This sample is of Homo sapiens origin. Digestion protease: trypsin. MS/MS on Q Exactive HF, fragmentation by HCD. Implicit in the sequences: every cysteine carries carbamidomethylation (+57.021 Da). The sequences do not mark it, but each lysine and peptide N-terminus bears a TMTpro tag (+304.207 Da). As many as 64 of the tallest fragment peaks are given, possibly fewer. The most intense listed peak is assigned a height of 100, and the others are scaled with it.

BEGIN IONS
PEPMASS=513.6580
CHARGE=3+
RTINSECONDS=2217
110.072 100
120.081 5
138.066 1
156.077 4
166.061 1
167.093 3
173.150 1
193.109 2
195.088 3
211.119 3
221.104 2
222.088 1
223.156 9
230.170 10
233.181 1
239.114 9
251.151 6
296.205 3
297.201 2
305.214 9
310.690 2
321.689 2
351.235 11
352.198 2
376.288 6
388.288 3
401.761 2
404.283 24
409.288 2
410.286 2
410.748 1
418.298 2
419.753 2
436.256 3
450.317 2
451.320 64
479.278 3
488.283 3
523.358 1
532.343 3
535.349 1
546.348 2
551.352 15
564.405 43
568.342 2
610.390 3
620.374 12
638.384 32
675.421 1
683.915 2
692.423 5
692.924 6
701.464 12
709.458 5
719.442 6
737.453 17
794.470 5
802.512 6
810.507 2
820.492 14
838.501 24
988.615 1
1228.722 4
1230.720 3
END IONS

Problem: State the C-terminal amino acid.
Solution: Lysine [K].

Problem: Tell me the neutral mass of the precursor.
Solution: The neutral mass is 1537.952 Da, from (m/z − 1.00728) × 3.

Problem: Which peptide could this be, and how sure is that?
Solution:
1) VFSVTHIK - high, 99%

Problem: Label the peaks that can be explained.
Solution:
451.320	y1
564.405	y2
701.464	y3
351.235	y3++
802.512	y4
401.761	y4++
988.615	y6
568.342	y7++
404.283	b1
551.352	b2
638.384	b3
737.453	b4
838.501	b5
488.283	b6++
620.374	b3-H2O
719.442	b4-H2O
820.492	b5-H2O
479.278	b6-H2O++
376.288	a1
523.358	a2
610.390	a3
709.458	a4
810.507	a5
211.119	int TH-CO
221.104	int TH-H2O
223.156	int HI-CO
239.114	int TH
251.151	int HI
352.198	int THI
110.072	imm H
120.081	imm F
305.214	whole tag

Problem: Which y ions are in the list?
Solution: y1, y2, y3, y4, y6 and y7.

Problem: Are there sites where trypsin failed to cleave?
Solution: None.